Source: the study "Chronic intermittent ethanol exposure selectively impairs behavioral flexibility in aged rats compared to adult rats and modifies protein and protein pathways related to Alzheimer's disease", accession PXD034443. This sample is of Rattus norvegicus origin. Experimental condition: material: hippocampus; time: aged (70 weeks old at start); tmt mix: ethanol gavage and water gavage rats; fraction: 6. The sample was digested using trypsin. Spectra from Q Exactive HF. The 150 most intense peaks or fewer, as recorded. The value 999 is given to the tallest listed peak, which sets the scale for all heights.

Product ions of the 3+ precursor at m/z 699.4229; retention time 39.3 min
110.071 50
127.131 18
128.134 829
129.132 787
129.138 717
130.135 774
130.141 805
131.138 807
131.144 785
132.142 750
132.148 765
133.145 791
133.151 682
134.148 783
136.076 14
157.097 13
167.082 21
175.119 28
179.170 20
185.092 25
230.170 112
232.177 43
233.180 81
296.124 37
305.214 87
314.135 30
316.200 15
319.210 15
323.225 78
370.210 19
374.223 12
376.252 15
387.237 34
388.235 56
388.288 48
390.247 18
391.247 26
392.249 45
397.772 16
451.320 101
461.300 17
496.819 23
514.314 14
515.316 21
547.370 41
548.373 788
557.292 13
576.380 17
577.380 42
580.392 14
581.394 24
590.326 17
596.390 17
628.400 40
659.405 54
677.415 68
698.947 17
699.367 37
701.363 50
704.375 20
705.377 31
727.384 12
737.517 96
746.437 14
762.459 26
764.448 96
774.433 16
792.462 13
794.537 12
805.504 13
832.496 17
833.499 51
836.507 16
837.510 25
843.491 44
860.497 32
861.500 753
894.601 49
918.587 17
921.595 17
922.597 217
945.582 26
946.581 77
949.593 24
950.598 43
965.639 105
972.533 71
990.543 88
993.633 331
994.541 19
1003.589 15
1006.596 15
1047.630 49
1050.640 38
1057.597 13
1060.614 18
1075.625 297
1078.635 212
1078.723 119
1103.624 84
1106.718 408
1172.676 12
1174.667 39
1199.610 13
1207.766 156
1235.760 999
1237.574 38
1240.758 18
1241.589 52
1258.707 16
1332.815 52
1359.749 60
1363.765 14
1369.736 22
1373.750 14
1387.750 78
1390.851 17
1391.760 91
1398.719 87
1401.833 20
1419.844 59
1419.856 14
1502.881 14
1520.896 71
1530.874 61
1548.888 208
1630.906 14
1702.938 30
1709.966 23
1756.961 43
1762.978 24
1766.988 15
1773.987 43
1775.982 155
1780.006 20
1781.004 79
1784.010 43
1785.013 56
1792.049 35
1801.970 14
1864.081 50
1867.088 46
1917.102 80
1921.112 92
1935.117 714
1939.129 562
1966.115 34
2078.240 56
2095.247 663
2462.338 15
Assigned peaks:
1235.760,b6
128.134,tag reporter
131.138,tag reporter
130.141,tag reporter
133.145,tag reporter
548.373,y2
129.132,tag reporter
131.144,tag reporter
134.148,tag reporter
130.135,tag reporter
132.148,tag reporter
861.500,y5
132.142,tag reporter
129.138,tag reporter
133.151,tag reporter
1106.718,b5
993.633,b4
922.597,b3
1548.888,b9
1207.766,a6
1078.723,a5
965.639,a4
451.320,y1
737.517,b1
764.448,y4
990.543,y6
305.214,intact tag
1103.624,y7
972.533,y6-18
1520.896,a9
677.415,y3
1530.874,b9-18
1359.749,y10
1419.844,b8
659.405,y3-18
1332.815,b7
894.601,a3
843.491,y5-18
1174.667,y8
296.124,int(EPS-18)
314.135,int(EPS)
185.092,int(PS)
167.082,int(PS-18)
1401.833,b8-18
370.210,int(GQAL)
127.131,tag reporter
397.772,b2(2+)
746.437,y4-18
157.097,int(PS-28)
794.537,b2
Proposed peptide: (tmtpro)-K(tmtpro)GQALEPSEPK(tmtpro)
Assignment confidence: confident, 99%
Modified residues: a TMTpro tag on the N-terminus, a TMTpro tag on K1 and a TMTpro tag on K11; Elemental formula: C75[13C]21H161N17[15N]6O27; Protein match: Nuclear receptor subfamily 4 group A member 3 (Nr4a3, P51179); Precursor neutral mass: 2095.247 Da